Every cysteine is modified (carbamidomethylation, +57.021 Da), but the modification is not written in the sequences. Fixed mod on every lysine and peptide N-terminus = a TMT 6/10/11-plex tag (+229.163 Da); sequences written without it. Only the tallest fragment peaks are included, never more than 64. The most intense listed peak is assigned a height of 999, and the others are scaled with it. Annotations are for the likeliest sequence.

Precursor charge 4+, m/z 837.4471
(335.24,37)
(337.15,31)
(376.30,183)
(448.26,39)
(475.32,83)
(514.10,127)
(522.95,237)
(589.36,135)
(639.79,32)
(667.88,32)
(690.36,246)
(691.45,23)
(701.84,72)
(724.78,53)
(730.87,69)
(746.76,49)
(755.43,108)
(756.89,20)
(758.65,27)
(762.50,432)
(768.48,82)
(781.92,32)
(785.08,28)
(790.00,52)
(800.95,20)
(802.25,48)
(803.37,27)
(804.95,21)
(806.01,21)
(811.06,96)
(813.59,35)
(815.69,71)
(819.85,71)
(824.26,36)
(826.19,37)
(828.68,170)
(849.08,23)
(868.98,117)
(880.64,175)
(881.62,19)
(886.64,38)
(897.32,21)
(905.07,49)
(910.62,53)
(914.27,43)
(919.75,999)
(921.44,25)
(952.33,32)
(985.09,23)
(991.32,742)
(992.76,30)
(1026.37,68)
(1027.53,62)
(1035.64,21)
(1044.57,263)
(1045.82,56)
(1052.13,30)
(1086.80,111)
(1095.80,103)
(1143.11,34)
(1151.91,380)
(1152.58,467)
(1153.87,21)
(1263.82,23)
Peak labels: y1 +K (376.30); y2 +V (475.32); y3 +N (589.36); y4 +T (690.36); y8 (1044.57); y13^2+ (755.43); y14^2+ +T (806.01); b14^2+ (790.00); b16^2+ +SA (868.98); b17^2+ +T (919.75); b20^2+ +PPA (1052.13); b21^2+ +S (1095.80); b22^2+ +L (1151.91); b21-18^2+ (1086.80); y8^2+ or b8-18^2+ (522.95); y4 M+1 (691.45)
Top candidate: DQGFRGDGGSTTGLSATPPASLPGSLTNVK
Reliability: 90%
Calculated monoisotopic mass: 3345.7570 Da
Share of listed intensity explained: 45%
Source protein: Serine/threonine-protein kinase B-raf (Braf, P28028)
Order not shown by the fragments: D1-L14, S15-A16, P18-A20, P23-L26

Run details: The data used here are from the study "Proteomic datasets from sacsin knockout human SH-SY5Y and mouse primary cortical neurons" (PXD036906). Source species: Mus musculus. Digest: trypsin. Which fragmentation method? CID. Low-resolution MS/MS; allow 0.5 m/z on fragment masses.